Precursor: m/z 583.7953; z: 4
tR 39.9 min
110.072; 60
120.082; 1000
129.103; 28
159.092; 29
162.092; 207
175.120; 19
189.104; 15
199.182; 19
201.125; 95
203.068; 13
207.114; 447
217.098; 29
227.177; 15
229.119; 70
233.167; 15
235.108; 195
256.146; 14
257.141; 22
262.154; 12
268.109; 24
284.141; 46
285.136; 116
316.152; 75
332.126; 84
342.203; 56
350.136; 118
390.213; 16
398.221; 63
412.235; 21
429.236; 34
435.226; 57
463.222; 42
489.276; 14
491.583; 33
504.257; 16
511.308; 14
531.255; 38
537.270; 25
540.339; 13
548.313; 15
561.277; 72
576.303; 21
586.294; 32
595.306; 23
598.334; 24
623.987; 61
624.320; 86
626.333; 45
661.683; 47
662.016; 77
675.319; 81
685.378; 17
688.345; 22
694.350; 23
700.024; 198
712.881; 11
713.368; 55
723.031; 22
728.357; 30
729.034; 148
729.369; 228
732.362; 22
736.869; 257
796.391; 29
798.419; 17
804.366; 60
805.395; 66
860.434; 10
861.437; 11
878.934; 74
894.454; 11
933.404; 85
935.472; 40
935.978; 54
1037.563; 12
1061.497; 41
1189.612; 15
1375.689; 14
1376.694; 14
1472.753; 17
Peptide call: FSDIIFHPWKKEENGNQSR
Posterior probability: 0.99
Other contenders: none in contention
Modifications: none
Explained intensity: 90%
Protein: Protein Aster-B (GRAMD1B, Q3KR37)
Position in protein: 408-426
Precursor neutral mass: 2331.152 Da
Stretches of unproven order: none
Annotated peaks: 110.072 [imm. H] | 120.082 [imm. F] | 159.092 [imm. W] | 175.120 [y1] | 199.182 [int(II-CO)] | 201.125 [int(DI-CO)] | 203.068 [int(SD)] | 207.114 [a2] | 217.098 [b2-H2O] | 227.177 [int(II)] | 229.119 [int(DI)] | 235.108 [b2] | 256.146 [int(PW-CO)] | 257.141 [int(FH-CO)] | 262.154 [y2] | 284.141 [int(PW)] | 285.136 [int(FH)] | 316.152 [int(SDI)] | 332.126 [b3-H2O] | 342.203 [int(DII)] | 350.136 [b3] | 390.213 [y3] | 398.221 [int(IFH)] | 412.235 [int(PWK)] | 429.236 [int(SDII)] | 435.226 [a4] | 463.222 [b4] | 489.276 [int(DIIF)] | 491.583 [y12^3] | 504.257 [y4] | 511.308 [int(IIFH)] | 531.255 [y9^2] | 537.270 [y13^3] | 548.313 [a5] | 561.277 [y5] | 576.303 [b5] | 586.294 [y14^3] | 595.306 [y10^2] | 623.987 [y15^3] | 624.320 [y15^3 13C] | 661.683 [y16^3] | 662.016 [y16^3 13C] | 675.319 [y6] | 688.345 [y11^2] | 700.024 [y17^3] | 728.357 [y12-NH3^2] | 729.034 [y18^3] | 729.369 [y18^3 13C] | 736.869 [y12^2] | 796.391 [y13-H2O^2] | 798.419 [int(PWKKEE)] | 804.366 [y7] | 805.395 [y13^2] | 860.434 [b7] | 861.437 [b7 13C] | 878.934 [y14^2] | 933.404 [y8] | 935.472 [y15^2] | 935.978 [y15^2 13C] | 1061.497 [y9] | 1189.612 [y10] | 1375.689 [y11] | 1376.694 [y11 13C] | 1472.753 [y12]

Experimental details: The sample was sourced from Homo sapiens. The digest was prepared with trypsin. The fragments were produced by HCD.